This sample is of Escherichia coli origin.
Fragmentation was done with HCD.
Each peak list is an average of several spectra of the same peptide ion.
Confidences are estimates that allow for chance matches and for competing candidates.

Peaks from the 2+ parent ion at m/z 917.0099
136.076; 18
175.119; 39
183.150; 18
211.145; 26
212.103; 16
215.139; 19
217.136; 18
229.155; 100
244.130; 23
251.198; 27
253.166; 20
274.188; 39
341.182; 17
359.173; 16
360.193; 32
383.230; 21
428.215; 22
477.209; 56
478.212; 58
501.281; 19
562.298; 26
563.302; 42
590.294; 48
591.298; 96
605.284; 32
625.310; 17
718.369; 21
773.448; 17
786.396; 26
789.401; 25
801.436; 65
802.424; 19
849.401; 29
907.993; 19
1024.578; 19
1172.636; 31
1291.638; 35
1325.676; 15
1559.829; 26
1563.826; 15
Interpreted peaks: {"y1": 175.119, "y2": 274.188, "y6": 718.369, "y10": 1172.636, "y13": 1563.826, "b13": 1559.829, "b2-NH3": 253.166}
First choice: LRIMFPMIISVEEVR
Assignment confidence: 90%
Theoretical neutral mass: 1832.0052 Da
Species: Escherichia coli
Residues whose order the peaks leave open: L1-R2, I3-F5, P6-I9, S10-E13